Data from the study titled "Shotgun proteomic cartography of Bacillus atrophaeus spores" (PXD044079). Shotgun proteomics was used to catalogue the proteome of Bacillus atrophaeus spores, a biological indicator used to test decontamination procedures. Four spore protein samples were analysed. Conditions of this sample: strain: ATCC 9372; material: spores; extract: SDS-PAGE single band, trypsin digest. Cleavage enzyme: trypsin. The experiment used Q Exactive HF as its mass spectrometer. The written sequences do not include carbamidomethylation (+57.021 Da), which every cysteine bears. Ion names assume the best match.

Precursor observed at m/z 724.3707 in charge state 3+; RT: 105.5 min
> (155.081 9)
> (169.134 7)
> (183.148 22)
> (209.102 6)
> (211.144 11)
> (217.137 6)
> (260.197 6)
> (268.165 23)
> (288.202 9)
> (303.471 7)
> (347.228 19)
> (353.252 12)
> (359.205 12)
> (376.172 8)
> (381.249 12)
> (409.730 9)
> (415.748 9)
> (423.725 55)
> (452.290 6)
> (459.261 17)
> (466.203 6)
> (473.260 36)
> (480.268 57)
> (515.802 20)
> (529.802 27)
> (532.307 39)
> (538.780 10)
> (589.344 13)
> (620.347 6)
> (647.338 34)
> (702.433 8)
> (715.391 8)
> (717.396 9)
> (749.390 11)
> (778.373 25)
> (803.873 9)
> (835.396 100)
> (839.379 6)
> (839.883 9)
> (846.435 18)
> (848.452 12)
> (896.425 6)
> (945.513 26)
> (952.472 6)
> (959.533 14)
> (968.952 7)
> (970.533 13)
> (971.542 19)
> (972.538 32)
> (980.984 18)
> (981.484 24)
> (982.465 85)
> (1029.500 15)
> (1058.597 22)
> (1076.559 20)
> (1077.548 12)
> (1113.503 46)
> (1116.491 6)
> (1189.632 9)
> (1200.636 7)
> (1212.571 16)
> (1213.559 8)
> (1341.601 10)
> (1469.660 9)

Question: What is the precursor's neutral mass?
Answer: 2170.090 Da, which is the difference m/z − 1.00728 multiplied by 3.

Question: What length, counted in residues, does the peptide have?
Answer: Number of residues: 20.

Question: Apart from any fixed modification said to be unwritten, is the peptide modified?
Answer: None to report.

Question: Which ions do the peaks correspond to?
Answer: 260.197 is y2 +LK | 347.228 is y3 +S | 532.307 is y5 +GQ | 647.338 is y6 +D | 778.373 is y7 +M | 835.396 is y8 +G | 982.465 is y9 +F | 1113.503 is y10 +M | 1212.571 is y11 +V | 1341.601 is y12 +E | 1469.660 is y13 +Q | 803.873 is y14++ +H | 839.379 is y15++ +A | 952.472 is y17++ +LI | 980.984 is y18++ +G | 1029.500 is y19++ +P | 211.144 is b2 +LP | 268.165 is b3 +G | 381.249 is b4 +L | 702.433 is b7 +IAH | 415.748 is b8++ +Q | 959.533 is b9 +E | 480.268 is b9++ | 1058.597 is b10 +V | 529.802 is b10++ | 1189.632 is b11 +M | 183.148 is a2 | 353.252 is a4 | 155.081 is int. PG | 209.102 is int. AH | 466.203 is int. AHQE | 589.344 is int. PGLIAH | 839.883 is y15++ 13C | 981.484 is y18++ 13C

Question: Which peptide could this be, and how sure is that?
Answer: LPGLIAHQEVMFGMDGQSLK [0.99]

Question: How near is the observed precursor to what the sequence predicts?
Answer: Theoretical m/z = 724.3711, thus error = -0.6 ppm.

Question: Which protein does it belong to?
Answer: 4-hydroxy-tetrahydrodipicolinate reductase (dapB, A0ABM5LYF8), residues 211 to 230.